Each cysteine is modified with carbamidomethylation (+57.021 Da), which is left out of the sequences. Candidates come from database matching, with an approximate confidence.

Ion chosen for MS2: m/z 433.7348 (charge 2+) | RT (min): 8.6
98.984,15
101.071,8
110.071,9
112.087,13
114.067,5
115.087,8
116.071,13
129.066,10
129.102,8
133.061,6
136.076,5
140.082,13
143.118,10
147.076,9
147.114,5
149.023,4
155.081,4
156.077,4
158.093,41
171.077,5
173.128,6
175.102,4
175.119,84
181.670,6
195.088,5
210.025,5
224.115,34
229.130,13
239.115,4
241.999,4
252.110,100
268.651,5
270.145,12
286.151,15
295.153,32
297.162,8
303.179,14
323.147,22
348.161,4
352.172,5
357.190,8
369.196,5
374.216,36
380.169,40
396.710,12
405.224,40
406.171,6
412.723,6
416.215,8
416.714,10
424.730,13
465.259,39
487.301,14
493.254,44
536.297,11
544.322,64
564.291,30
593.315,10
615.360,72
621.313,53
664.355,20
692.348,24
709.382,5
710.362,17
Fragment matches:
y1 +R: 175.119
y3 +QA: 374.216
y4 +L: 487.301
y5 +G: 544.322
y7^2 +HQ: 405.224
b2 +GH: 195.088
b3 +Q: 323.147
b4 +G: 380.169
b5 +L: 493.254
b6 +Q: 621.313
b7 +A: 692.348
y1-NH3: 158.093
y2-NH3: 229.130
y3-NH3: 357.190
y7-NH3^2: 396.710
a3: 295.153
a4: 352.172
a5: 465.259
a6: 593.315
a7: 664.355
precursor-H2O^2: 424.730
imm Q: 101.071
imm H: 110.071
imm R-NH3: 112.087
Peptide candidates:
1. GHQGLQAR - near certain
Formula: C35H59N15O11 | Monoisotopic mass: 865.4518 Da | Precursor mass error: +3.7 ppm | Intensity explained: 56% | Backbone bonds with an ion: 7 of 7 | Taxon: Homo sapiens | Precursor neutral mass: 865.455 Da | Residues the ladder does not order: none

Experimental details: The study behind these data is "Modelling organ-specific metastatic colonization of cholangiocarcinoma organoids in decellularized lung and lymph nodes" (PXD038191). The biological source of the sample is Homo sapiens. Experimental condition: material: decellularized lung tissue. Digestion enzyme: trypsin. Mass spectrometer Orbitrap Fusion Lumos, fragmentation HCD.